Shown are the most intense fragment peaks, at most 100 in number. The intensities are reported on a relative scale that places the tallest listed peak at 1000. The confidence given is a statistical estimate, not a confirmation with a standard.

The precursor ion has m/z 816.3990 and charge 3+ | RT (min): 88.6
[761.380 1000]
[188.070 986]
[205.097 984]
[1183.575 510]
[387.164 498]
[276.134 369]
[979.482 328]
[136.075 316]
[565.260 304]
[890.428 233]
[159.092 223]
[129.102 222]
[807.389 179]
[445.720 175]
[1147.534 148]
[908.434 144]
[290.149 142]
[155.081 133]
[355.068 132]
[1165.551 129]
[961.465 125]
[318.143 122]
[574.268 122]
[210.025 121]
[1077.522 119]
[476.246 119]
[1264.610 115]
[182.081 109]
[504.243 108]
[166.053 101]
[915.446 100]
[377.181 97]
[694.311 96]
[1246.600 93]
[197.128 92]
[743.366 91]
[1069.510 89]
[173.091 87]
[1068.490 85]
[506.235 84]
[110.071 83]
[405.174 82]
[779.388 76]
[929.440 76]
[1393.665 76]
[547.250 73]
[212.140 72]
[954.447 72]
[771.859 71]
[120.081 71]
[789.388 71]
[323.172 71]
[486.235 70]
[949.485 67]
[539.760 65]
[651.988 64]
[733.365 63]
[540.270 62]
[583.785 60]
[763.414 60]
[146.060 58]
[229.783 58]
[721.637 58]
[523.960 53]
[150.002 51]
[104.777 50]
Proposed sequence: YGTKDPVPGYSVPAAEHSTITAW
Posterior probability: 0.90
Runners-up: none
Modified residues: none | Elemental formula: C112H163N27O35 | Monoisotopic mass: 2446.1805 Da | Share of listed intensity explained: 52% | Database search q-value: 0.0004 | Taxon: Homo sapiens | Precursor neutral mass: 2446.175 Da
Fragment matches:
205.10 y1
276.13 y2
377.18 y3
1183.58 y11
565.26 b5
761.38 b7
915.45 b9
539.76 b10²⁺
1165.55 b11
1264.61 b12
547.25 b5-H2O
743.37 b7-H2O
1147.53 b11-H2O
574.27 b11-H2O²⁺
1246.60 b12-H2O
1077.52 b21-H2O²⁺
155.08 PG internal
173.09 TA internal
197.13 PV internal
318.14 PGY internal
405.17 PGYS internal
504.24 PGYSV internal
506.24 PAAEH internal
110.07 H immonium
136.08 Y immonium
159.09 W immonium

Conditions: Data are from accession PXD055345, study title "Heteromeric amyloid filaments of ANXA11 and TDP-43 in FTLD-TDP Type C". The sample is from Homo sapiens. The sample: material: prefrontal cortex, sarkosyl-insoluble filament extract; clinical group: FTLD-TDP type C; extract: sarkosyl-insoluble, chymotrypsin digest; fraction: 5. Digestion was done with chymotrypsin. How were the spectra acquired? On Q Exactive Plus, using HCD.